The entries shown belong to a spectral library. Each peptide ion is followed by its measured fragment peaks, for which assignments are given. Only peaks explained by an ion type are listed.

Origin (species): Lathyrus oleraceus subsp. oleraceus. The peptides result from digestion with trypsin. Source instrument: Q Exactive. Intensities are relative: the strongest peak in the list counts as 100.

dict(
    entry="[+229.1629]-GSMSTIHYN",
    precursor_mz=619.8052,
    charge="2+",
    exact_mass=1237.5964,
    peaks=[(110.072, 100, "imm. H"), (136.076, 10, "imm. Y"), (230.170, 32, "whole tag"), (273.135, 9, "internal-HY-CO"), (296.124, 8, "y2"), (301.130, 13, "internal-HY"), (374.224, 20, "b2"), (433.185, 7, "y3"), (505.265, 16, "b3"), (592.293, 39, "b4"), (665.348, 41, "a5"), (675.332, 18, "b5-H2O"), (693.343, 89, "b5"), (778.430, 18, "a6"), (806.427, 17, "b6")]
)
Assignment confidence: confident